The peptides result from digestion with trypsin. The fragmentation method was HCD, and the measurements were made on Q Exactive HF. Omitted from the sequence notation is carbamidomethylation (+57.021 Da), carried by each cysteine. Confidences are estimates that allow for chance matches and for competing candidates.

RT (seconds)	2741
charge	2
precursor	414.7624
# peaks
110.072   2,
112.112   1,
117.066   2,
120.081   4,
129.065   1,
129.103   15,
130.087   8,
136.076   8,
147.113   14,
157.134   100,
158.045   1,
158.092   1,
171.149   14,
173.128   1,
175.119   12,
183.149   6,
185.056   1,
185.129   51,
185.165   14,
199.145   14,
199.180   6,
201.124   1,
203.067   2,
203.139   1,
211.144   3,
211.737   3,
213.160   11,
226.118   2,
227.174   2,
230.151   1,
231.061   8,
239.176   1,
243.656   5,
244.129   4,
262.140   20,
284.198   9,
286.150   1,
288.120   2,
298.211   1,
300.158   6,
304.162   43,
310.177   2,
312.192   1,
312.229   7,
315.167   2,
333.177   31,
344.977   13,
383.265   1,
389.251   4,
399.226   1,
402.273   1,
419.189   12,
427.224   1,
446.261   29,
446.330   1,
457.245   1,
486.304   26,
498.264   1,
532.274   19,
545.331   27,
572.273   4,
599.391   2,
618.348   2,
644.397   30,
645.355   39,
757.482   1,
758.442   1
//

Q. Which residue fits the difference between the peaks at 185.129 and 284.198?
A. The gap is 99.069, which matches valine (V), residue mass 99.068.

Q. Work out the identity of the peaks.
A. y1 +K at 147.113; y2 +D at 262.140; y3 +A at 333.177; y4 +I at 446.261; y5 +V at 545.331; y6 +V at 644.397; y7 +L at 757.482; b2 +AL at 185.129; b3 +V at 284.198; b4 +V at 383.265; y1-H2O at 129.103; y1-NH3 at 130.087; y2-H2O at 244.129; y3-H2O at 315.167; a2 at 157.134; internal-VV-CO at 171.149; internal-LV-CO at 185.165; internal-VV at 199.145; internal-LV at 213.160; internal-IAD at 300.158; internal-LVV at 312.229; internal-VIAD at 399.226

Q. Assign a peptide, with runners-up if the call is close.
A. ALVVIADK
Match probability: 99%